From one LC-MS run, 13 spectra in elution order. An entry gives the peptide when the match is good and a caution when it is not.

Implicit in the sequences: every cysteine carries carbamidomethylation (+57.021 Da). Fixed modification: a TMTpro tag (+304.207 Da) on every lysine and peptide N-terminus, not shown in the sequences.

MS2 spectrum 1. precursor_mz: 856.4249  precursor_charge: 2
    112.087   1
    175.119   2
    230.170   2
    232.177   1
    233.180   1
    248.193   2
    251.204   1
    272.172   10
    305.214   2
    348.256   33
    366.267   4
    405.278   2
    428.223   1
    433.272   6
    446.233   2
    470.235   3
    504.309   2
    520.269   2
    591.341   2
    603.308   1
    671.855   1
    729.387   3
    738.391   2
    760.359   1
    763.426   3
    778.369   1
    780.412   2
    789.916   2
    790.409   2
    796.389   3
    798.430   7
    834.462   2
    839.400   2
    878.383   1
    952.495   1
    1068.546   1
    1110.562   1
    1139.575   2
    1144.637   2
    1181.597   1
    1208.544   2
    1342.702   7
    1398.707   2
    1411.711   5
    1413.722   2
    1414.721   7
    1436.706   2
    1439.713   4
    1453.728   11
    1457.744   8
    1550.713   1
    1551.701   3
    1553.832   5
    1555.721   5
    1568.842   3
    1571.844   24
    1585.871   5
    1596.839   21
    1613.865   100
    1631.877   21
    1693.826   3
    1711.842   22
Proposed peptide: QASATAPGRES(+79.97)PR (prob. 90%)
Modifications: phosphorylation on S11 | Chemical formula: C61[13C]7H116N21[15N]2O26P | Precursor mass error: -1.3 ppm | Share of listed intensity explained: 20% | Bond coverage: 8 of 12 | Protein match: Protein bassoon (Bsn, O88778)
Explained peaks: 112.087 imm R-NH3, 175.119 y1, 272.172 y2, 305.214 intact tag, 405.278 a1, 433.272 b1, 470.235 y4-H3PO4, 504.309 b2, 591.341 b3, 671.855 b11-H3PO4 2+, 760.359 b12-H2O 2+, 763.426 b5, 780.412 y7-H3PO4, 834.462 b6, 878.383 y7, 952.495 y9-H3PO4, 1110.562 y11-H3PO4, 1144.637 b9, 1181.597 y12-H3PO4, 1208.544 y11, 1342.702 b11-H3PO4, 1711.842 prec

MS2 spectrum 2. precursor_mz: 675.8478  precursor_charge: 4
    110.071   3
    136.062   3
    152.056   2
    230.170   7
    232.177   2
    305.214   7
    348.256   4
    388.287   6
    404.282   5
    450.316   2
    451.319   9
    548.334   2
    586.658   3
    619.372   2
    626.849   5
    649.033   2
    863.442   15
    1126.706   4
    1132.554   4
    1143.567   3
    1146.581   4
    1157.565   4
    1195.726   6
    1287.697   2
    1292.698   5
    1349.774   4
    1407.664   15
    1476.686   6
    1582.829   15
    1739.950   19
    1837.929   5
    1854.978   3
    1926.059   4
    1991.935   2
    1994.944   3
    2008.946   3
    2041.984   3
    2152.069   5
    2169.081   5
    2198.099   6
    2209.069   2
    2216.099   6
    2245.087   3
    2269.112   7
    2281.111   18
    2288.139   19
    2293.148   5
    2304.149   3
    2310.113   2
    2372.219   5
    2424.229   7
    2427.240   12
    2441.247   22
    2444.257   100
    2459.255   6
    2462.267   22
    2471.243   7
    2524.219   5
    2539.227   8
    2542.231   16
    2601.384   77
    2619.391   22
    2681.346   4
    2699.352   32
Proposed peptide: VSGAEDGERSDS(+79.97)KQDK (prob. 95%) or VSGAEDGERS(+79.97)DSKQDK (prob. 5%)
The fragments leave the site open.
Modifications: phosphorylation on S12 | Chemical formula: C90[13C]21H186N25[15N]6O43P | Precursor mass error: +1.3 ppm | Share of listed intensity explained: 16% | Bond coverage: 7 of 15 | Protein match: Somatostatin receptor type 2 (Sstr2, P30680)
Explained peaks (best match): 305.214 intact tag, 404.282 b1, 451.319 y1, 548.334 b3, 619.372 b4, 863.442 b6, 1126.706 y4, 1195.726 y5-H3PO4, 1407.664 b11, 1476.686 b12-H3PO4, 1739.950 y10-H3PO4, 1837.929 y10, 1854.978 y11-H3PO4, 2152.069 b15-H3PO4

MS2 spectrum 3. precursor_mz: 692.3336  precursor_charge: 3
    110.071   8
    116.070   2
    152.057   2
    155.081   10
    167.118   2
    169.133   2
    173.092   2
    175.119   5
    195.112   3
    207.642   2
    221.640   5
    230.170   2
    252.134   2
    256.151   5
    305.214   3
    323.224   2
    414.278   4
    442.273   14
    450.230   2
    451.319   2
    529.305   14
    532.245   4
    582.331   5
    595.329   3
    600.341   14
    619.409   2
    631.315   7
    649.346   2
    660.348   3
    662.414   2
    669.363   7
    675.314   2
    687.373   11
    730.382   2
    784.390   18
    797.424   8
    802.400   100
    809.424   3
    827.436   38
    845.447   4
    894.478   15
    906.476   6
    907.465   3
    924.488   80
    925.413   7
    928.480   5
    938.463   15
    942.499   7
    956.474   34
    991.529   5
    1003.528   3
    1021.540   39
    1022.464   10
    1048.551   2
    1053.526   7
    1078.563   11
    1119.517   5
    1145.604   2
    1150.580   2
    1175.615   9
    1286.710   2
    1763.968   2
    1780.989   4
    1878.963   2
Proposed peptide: HSASDPGPPPVVNS(+79.97)SSR (prob. 40%) or HSASDPGPPPVVNSS(+79.97)SR (prob. 30%) or HSASDPGPPPVVNSSS(+79.97)R (prob. 30%)
The fragments leave the site open.
Protein match: MIA SH3 domain ER export factor 3 (Mia3, A0ABK0LMS4)
Explained peaks (best match): 110.071 imm H, 155.081 PG internal, 167.118 PP-CO internal, 175.119 y1, 195.112 PP internal, 221.640 b1 2+, 252.134 PGP internal, 256.151 b2-H2O 2+, 305.214 intact tag, 414.278 a1, 442.273 b1, 450.230 b6 2+, 529.305 b2, 532.245 y5-H3PO4, 582.331 b3-H2O, 600.341 b3, 631.315 y6-H3PO4, 669.363 b4-H2O, 687.373 b4, 730.382 y7-H3PO4, 784.390 b5-H2O, 802.400 b5, 827.436 y8-H3PO4, 924.488 y9-H3PO4, 925.413 y8, 928.480 a7, 938.463 b7-H2O, 956.474 b7, 1021.540 y10-H3PO4, 1022.464 y9, 1053.526 b8, 1078.563 y11-H3PO4, 1119.517 y10, 1150.580 b9, 1175.615 y12-H3PO4

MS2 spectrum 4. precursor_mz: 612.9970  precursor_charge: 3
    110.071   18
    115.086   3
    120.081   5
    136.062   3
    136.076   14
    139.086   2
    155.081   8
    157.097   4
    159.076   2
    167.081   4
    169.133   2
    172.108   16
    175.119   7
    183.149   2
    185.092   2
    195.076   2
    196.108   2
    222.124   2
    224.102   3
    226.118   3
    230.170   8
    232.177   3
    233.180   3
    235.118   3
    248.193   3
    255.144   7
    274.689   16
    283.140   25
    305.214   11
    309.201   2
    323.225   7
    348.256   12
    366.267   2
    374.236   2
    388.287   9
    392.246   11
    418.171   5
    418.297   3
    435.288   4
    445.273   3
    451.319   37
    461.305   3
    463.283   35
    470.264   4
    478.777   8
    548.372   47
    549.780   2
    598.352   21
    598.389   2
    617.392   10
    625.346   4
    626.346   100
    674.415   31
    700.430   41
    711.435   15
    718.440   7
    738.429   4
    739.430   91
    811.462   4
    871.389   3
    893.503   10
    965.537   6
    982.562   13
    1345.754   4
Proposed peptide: SAYLPGQTS(+79.97)PK (prob. 98%)
Modifications: phosphorylation on S9 | Chemical formula: C67[13C]14H132N15[15N]4O26P | Precursor mass error: +0.7 ppm | Share of listed intensity explained: 63% | Bond coverage: 7 of 10 | Protein match: BTB/POZ domain-containing protein 7 (Btbd7, A0A0G2K9E3)
Explained peaks: 136.076 imm Y, 155.081 PG internal, 274.689 y2 2+, 283.140 PGQ internal, 305.214 intact tag, 309.201 y3-H3PO4 2+, 392.246 b1, 435.288 a2, 445.273 b2-H2O, 451.319 y1, 463.283 b2, 548.372 y2, 549.780 y7 2+, 598.352 a3, 617.392 y3-H3PO4, 626.346 b3, 711.435 a4, 718.440 y4-H3PO4, 739.430 b4, 893.503 b6

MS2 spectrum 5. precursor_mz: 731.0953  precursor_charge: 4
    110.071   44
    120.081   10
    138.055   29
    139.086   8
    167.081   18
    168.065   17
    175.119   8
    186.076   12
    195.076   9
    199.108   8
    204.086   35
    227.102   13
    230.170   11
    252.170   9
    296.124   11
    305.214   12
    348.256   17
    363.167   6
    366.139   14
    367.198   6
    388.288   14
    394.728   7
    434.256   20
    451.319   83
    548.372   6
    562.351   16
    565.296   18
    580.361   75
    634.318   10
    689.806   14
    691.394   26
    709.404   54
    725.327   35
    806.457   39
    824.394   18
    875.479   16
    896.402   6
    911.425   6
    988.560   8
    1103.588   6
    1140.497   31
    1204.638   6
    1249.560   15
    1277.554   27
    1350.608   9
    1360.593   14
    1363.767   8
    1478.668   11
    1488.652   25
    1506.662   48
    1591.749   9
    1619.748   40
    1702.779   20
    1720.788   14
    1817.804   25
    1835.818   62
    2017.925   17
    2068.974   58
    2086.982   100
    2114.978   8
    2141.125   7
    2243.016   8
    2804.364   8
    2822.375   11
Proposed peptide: EMCVSGGDHTQLTDLS(+79.97)PEEK (prob. 99%)
Modifications: phosphorylation on S16 | Chemical formula: C106[13C]14H196N27[15N]4O46PS2 | Precursor mass error: +1.4 ppm | Share of listed intensity explained: 66% | Bond coverage: 16 of 19 | Protein match: A-kinase anchor protein 12 (Akap12, Q5QD51)
Explained peaks: 110.071 imm H, 199.108 PE-CO internal, 227.102 PE internal, 305.214 intact tag, 394.728 y4-H2O 2+, 434.256 b1, 451.319 y1, 562.351 y2-H2O, 565.296 b2, 580.361 y2, 689.806 b10 2+, 691.394 y3-H2O, 709.404 y3, 725.327 b3, 806.457 y4, 824.394 b4, 875.479 y5-H3PO4, 911.425 b5, 988.560 y6-H3PO4, 1103.588 y7-H3PO4, 1140.497 b8, 1204.638 y8-H3PO4, 1249.560 a9, 1277.554 b9, 1360.593 b10-H2O, 1478.668 a11, 1488.652 b11-H2O, 1506.662 b11, 1591.749 a12, 1619.748 b12, 1702.779 b13-H2O, 1720.788 b13, 1817.804 b14-H2O, 1835.818 b14, 2017.925 b16-H3PO4, 2114.978 b17-H3PO4

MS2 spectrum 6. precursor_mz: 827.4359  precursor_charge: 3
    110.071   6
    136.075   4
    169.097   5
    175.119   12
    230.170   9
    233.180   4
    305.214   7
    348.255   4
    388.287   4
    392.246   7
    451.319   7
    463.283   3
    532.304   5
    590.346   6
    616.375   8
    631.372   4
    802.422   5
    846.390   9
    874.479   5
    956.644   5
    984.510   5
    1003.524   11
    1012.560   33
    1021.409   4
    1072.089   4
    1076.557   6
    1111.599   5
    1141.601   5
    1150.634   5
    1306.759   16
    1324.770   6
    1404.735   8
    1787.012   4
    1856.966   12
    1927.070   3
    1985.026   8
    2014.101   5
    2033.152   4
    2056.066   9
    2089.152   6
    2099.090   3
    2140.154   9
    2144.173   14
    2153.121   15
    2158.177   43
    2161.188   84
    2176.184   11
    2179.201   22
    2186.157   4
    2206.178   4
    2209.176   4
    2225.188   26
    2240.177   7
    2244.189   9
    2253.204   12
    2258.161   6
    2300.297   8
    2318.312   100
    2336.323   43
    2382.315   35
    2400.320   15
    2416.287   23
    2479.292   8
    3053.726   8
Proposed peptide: SAS(+79.97)VNKEPICLTGIM(+15.99)R (prob. 90%)
Modifications: phosphorylation on S3 and oxidation on M15 | Chemical formula: C90[13C]14H181N24[15N]4O34PS2 | Precursor mass error: +1.4 ppm | Share of listed intensity explained: 14% | Bond coverage: 4 of 15
Explained peaks: 175.119 y1, 305.214 intact tag, 392.246 b1, 463.283 b2, 532.304 b3-H3PO4, 631.372 b4-H3PO4, 802.422 y7-CH4SO, 1012.560 y9-CH4SO, 1076.557 y9, 1141.601 y10-CH4SO, 1306.759 b7-H3PO4, 1404.735 b7, 1787.012 y13-CH4SO

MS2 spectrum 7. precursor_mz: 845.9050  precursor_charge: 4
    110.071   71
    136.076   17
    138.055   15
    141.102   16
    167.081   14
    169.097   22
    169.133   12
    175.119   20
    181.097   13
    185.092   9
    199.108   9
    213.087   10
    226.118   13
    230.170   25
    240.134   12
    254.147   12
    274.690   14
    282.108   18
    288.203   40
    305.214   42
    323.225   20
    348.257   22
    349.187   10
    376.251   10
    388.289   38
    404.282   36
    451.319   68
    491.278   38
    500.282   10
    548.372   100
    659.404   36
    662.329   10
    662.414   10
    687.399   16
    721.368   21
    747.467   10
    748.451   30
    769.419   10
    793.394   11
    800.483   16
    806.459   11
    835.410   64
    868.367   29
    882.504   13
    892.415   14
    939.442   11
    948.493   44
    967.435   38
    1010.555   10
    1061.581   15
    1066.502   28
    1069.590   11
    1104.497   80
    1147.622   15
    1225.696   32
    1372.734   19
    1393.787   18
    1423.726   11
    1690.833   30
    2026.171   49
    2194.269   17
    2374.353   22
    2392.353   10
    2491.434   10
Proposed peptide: ASEENLLS(+79.97)SNSISNSDQDSSPTANPK (prob. 20%) or ASEENLLSS(+79.97)NSISNSDQDSSPTANPK (prob. 20%) or ASEENLLSSNSISNSDQDSS(+79.97)PTANPK (prob. 15%) or ASEENLLSSNS(+79.97)ISNSDQDSSPTANPK (prob. 15%)
The fragments leave the site open.
Explained peaks (best match): 274.690 y2 2+, 305.214 intact tag, 348.257 a1, 376.251 b1, 451.319 y1, 548.372 y2, 662.414 y3, 721.368 b4, 835.410 b5, 948.493 b6, 1061.581 b7

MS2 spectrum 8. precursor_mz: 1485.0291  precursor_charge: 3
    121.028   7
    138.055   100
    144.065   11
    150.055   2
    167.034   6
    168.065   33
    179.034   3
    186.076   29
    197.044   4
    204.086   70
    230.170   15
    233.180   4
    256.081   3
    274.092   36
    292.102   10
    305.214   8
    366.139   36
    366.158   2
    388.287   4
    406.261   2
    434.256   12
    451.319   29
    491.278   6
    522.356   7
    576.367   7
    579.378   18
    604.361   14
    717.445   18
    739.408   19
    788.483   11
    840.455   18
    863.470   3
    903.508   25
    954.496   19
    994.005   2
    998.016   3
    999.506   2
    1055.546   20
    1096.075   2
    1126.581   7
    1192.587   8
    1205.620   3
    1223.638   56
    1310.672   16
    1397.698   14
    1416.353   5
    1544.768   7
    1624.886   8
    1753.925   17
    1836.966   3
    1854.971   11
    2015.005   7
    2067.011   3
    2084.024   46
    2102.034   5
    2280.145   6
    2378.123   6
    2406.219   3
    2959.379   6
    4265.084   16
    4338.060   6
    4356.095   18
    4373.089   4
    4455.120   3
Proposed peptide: EGILADCEKETCS(+79.97)PVSEGEEFSSPATNTCGAK (prob. 70%) or EGILADCEKETCSPVS(+79.97)EGEEFSSPATNTCGAK (prob. 30%)
The fragments leave the site open.
Protein match: Solute carrier family 7, member 14 (Slc7a14, D3ZSU3)
Explained peaks (best match): 305.214 intact tag, 406.261 a1, 434.256 b1, 451.319 y1, 491.278 b2, 522.356 y2, 576.367 a3, 579.378 y3, 604.361 b3, 717.445 b4, 739.408 y4, 788.483 b5, 840.455 y5, 903.508 b6, 954.496 y6, 1055.546 y7, 1126.581 y8, 1192.587 b8, 1205.620 y9-H2O, 1223.638 y9, 1310.672 y10, 1397.698 y11, 1544.768 y12, 1624.886 b9, 1753.925 b10, 1836.966 b11-H2O, 1854.971 b11, 2015.005 b12, 2084.024 b13-H3PO4, 2280.145 b15-H3PO4, 2378.123 b15

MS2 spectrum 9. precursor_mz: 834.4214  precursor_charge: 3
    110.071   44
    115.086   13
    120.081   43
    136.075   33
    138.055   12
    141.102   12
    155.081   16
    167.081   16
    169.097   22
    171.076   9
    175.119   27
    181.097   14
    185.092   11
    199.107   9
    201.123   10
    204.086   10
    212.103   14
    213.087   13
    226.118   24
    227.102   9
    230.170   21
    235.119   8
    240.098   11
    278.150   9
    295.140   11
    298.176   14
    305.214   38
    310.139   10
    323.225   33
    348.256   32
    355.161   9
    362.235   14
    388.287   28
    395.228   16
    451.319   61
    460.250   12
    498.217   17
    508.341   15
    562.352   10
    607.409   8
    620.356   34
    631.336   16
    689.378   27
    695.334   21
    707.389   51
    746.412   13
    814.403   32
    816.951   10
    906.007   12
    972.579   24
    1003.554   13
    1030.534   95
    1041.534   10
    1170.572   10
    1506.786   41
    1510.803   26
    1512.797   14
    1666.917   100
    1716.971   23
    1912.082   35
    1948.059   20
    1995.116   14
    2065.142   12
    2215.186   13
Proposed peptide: STS(+79.97)PTHYSLLPSLQMDALR (prob. 30%) or S(+79.97)TSPTHYSLLPSLQMDALR (prob. 10%) or STSPTHY(+79.97)SLLPSLQMDALR (prob. 10%) or ST(+79.97)SPTHYSLLPSLQMDALR (prob. 5%)
The fragments leave the site open.
Explained peaks (best match): 110.071 imm H, 136.075 imm Y, 175.119 y1, 305.214 intact tag, 1030.534 y9, 1506.786 y13

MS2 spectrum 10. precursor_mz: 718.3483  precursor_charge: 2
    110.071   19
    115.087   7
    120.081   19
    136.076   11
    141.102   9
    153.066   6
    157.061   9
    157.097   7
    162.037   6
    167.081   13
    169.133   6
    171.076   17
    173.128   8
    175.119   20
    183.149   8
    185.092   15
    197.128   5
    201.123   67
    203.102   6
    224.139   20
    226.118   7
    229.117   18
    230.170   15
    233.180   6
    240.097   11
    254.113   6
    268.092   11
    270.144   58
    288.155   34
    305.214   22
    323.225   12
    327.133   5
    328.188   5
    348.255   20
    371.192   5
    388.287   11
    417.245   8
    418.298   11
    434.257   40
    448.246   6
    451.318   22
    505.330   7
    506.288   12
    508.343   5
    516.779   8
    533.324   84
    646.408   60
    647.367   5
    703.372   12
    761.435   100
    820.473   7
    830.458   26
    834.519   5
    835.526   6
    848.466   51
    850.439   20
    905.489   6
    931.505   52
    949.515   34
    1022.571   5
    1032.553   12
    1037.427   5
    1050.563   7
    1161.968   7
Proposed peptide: EVLDSTTSS(+79.97)L (prob. 70%) or EVLDSTTS(+79.97)SL (prob. 25%)
The fragments leave the site open.
Protein match: Metabotropic glutamate receptor 3 (Grm3, P31422)
Explained peaks (best match): 185.092 TT-H2O internal, 201.123 y2-H3PO4, 203.102 TT internal, 229.117 LD internal, 288.155 y3-H3PO4, 305.214 intact tag, 328.188 VLD internal, 434.257 b1, 505.330 a2, 533.324 b2, 646.408 b3, 761.435 b4, 820.473 a5, 830.458 b5-H2O, 848.466 b5, 931.505 b6-H2O, 949.515 b6, 1022.571 a7, 1032.553 b7-H2O, 1050.563 b7

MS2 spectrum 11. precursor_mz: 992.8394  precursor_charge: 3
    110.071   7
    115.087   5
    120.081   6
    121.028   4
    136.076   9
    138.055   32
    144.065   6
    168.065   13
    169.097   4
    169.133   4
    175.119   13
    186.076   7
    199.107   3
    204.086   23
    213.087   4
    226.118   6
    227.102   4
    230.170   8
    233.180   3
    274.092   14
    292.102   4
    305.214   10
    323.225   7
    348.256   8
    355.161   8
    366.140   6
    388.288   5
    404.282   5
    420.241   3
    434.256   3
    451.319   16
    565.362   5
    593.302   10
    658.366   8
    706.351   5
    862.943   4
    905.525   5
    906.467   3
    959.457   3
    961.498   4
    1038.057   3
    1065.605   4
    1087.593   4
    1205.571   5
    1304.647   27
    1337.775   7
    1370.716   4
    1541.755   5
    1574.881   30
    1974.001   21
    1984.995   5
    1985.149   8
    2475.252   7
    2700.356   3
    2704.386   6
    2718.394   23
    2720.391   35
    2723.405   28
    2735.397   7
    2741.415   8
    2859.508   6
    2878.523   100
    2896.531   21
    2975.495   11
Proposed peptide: VSVTVDYIRPAS(+79.97)PATETVPAFSER (prob. 90%)
Modifications: phosphorylation on S12 | Chemical formula: C123[13C]7H208N31[15N]2O44P | Precursor mass error: -0.1 ppm | Share of listed intensity explained: 22% | Bond coverage: 7 of 23 | Protein match: Staphylococcal nuclease domain-containing protein 1 (Snd1, Q66X93)
Explained peaks: 120.081 imm F, 136.076 imm Y, 175.119 y1, 305.214 intact tag, 404.282 b1, 706.351 y6, 905.525 b6, 906.467 y8, 1304.647 y12, 1337.775 b9, 1541.755 y15-H3PO4, 1574.881 b12-H3PO4, 1974.001 y18-H3PO4, 2475.252 y23-H3PO4

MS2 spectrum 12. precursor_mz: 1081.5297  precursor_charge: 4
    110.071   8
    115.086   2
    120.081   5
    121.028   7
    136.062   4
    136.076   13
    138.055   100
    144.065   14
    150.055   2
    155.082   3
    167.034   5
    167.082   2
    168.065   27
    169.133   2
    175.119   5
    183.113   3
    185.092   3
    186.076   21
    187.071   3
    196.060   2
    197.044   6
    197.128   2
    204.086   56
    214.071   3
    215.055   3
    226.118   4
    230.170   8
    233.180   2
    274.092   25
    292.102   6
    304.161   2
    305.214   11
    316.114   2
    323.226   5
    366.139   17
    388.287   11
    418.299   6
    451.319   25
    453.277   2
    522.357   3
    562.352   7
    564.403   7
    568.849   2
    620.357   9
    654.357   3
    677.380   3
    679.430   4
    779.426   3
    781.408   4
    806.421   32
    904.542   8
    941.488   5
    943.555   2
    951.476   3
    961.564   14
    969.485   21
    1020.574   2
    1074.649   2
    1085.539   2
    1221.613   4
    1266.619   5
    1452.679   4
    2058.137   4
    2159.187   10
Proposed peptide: LSDGEYIS(+79.97)DGEEGEDAITGDTDKYLGPQDLK (prob. 98%)
Modifications: phosphorylation on S8 | Chemical formula: C165[13C]21H292N37[15N]6O71P | Precursor mass error: +1.7 ppm | Share of listed intensity explained: 33% | Bond coverage: 14 of 30 | Protein match: Ankyrin-3 (Ank3, O70511)
Explained peaks: 136.076 imm Y, 305.214 intact tag, 316.114 GEE internal, 418.299 b1, 451.319 y1, 564.403 y2, 620.357 b3, 677.380 b4, 679.430 y3, 806.421 b5, 904.542 y5, 941.488 a6, 943.555 y11 2+, 951.476 b6-H2O, 961.564 y6, 969.485 b6, 1020.574 y13-H2O 2+, 1074.649 y7, 1266.619 b9-H3PO4, 1452.679 b11-H3PO4, 2058.137 y13, 2159.187 y14

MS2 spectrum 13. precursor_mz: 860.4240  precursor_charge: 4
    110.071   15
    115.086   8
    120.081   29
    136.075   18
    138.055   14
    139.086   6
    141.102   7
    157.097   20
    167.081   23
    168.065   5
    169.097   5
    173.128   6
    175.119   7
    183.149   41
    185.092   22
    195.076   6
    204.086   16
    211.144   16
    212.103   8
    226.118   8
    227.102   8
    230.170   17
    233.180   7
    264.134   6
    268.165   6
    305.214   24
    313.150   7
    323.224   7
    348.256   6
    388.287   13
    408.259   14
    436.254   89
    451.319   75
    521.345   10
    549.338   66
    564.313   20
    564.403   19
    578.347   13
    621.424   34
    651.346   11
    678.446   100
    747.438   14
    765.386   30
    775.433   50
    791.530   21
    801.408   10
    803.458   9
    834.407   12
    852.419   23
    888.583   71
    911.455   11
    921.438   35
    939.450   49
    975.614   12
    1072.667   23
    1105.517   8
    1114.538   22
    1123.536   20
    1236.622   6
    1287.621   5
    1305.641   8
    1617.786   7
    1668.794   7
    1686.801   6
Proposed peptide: MQSNSSPSIS(+79.97)PNTSFASDGSPSPLGGLK (prob. 65%) or MQSNSSPSISPNTSFASDGS(+79.97)PSPLGGLK (prob. 20%) or MQSNSSPSISPNTSFAS(+79.97)DGSPSPLGGLK (prob. 5%) or MQSNSSPSISPNTS(+79.97)FASDGSPSPLGGLK (prob. 5%)
The fragments leave the site open.
Explained peaks (best match): 120.081 imm F, 157.097 SP-CO internal, 167.081 SP-H2O internal, 183.149 PL-CO internal, 185.092 SP internal, 211.144 PL internal, 212.103 PN internal, 268.165 PLG internal, 305.214 intact tag, 313.150 PNT internal, 408.259 a1, 436.254 b1, 451.319 y1, 564.313 b2, 564.403 y2, 621.424 y3, 651.346 b3, 678.446 y4, 765.386 b4, 791.530 y5, 834.407 b5-H2O, 852.419 b5, 888.583 y6, 911.455 a6, 921.438 b6-H2O, 939.450 b6, 975.614 y7, 1072.667 y8, 1105.517 b8-H2O, 1123.536 b8, 1236.622 b9, 1305.641 b10-H3PO4, 1617.786 b13-H3PO4

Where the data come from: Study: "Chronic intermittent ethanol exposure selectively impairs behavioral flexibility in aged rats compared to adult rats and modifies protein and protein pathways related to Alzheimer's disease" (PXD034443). The sample is from Rattus norvegicus. Conditions of this sample: material: hippocampus; time: aged (70 weeks old at start); extract: phosphopeptide enrichment; tmt mix: ethanol gavage and water gavage rats; fraction: 4. Enzyme used for proteolysis: trypsin. Spectra from Q Exactive HF.